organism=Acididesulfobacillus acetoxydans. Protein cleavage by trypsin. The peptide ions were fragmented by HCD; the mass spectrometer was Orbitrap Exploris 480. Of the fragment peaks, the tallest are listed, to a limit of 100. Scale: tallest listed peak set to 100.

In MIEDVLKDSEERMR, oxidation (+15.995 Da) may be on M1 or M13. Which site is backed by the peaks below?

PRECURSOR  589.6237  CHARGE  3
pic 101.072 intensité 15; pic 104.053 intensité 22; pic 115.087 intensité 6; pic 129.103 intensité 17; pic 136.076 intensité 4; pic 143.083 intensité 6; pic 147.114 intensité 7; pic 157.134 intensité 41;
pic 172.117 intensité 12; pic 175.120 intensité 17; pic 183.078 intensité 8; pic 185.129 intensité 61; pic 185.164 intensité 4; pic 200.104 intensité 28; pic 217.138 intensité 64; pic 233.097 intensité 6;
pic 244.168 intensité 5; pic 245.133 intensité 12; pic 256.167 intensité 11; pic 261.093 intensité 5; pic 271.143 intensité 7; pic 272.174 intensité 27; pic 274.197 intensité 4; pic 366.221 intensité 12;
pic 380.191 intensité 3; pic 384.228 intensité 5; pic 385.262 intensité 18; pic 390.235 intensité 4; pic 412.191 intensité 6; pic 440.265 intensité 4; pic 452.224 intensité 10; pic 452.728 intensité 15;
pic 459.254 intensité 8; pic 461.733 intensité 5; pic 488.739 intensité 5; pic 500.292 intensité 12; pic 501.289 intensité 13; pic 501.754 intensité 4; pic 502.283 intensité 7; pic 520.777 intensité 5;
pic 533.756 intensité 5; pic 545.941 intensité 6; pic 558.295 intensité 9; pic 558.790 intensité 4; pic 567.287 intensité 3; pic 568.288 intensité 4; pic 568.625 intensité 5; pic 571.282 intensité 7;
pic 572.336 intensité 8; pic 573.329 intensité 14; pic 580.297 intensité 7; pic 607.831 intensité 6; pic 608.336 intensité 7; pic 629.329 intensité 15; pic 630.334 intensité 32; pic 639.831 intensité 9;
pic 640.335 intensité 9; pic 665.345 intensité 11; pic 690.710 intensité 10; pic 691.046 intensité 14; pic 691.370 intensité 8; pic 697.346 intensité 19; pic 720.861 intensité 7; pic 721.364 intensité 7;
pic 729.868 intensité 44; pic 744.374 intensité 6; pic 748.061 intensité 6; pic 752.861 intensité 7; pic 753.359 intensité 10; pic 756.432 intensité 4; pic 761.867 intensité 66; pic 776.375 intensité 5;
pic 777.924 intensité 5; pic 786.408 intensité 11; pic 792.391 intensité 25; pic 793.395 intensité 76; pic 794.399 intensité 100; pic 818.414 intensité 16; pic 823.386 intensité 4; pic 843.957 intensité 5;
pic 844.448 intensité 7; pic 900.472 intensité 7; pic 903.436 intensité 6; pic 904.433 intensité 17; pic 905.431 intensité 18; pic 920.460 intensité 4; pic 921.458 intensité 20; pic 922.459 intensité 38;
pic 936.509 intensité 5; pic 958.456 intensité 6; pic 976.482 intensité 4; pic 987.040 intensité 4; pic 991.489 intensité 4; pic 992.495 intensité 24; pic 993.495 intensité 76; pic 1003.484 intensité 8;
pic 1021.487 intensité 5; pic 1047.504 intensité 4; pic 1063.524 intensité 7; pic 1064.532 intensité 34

M13 carries the modification: MIEDVLKDSEERM(+15.99)R. M13 accounts for y11 2+ at 697.346, y12 2+ at 761.867 and y13 2+ at 818.414, which M1 cannot do.

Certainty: 99%
Fragment ions: 104.053 immonium M | 175.120 y1 | 217.138 a2 | 245.133 b2 | 380.191 y6-CH4SO 2+ | 412.191 y6 2+ | 501.754 y8-CH4SO 2+ | 533.756 y8 2+ | 545.941 y13 3+ | 568.288 precursor-CH4SO 3+ | 568.625 precursor-CH4SO 3+ isotope | 607.831 y10-CH4SO 2+ | 608.336 y10-CH4SO 2+ isotope | 639.831 y10 2+ | 640.335 y10 2+ isotope | 665.345 y11-CH4SO 2+ | 697.346 y11 2+ | 729.868 y12-CH4SO 2+ | 752.861 y12-H2O 2+ | 753.359 y12-NH3 2+ | 761.867 y12 2+ | 786.408 y13-CH4SO 2+ | 818.414 y13 2+ | 823.386 y6
Probably co-isolated: LAAQYEDIPR/2 at m/z 588.31, with 185.129 b2 | 256.167 b3 | 272.174 y2 | 384.228 b4 | 629.329 y5 | 792.391 y6 | 920.460 y7 | 991.489 y8